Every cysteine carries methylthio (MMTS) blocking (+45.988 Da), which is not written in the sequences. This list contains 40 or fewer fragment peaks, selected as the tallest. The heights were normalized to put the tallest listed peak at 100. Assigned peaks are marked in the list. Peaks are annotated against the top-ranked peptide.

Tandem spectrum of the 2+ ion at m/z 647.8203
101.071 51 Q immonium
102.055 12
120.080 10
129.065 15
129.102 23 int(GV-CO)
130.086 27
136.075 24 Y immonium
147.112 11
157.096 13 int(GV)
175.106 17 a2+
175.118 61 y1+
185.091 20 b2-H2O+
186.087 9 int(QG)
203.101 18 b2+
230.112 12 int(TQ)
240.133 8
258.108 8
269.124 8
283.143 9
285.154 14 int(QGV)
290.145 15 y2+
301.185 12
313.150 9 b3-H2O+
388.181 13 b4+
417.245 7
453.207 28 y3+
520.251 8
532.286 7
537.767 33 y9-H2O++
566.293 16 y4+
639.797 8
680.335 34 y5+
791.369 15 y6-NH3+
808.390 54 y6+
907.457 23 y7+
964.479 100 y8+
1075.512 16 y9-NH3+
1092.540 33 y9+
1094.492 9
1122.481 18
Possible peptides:
1. TTQGVQNLYDR - 0.99
PTMs: none
Elemental formula: C54H87N17O20
Calculated monoisotopic mass: 1293.6313 Da
Explained intensity: 79%
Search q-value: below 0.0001
Neutral mass: 1293.626 Da
Order not shown by the fragments: none

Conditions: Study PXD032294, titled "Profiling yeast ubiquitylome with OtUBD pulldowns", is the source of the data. The sample was taken from Saccharomyces cerevisiae. Sample details: material: whole cell lysate, affinity pulldown eluate; medium: YPD; time: mid-exponential phase. Protease for the digest: trypsin. Spectrometer: Q Exactive.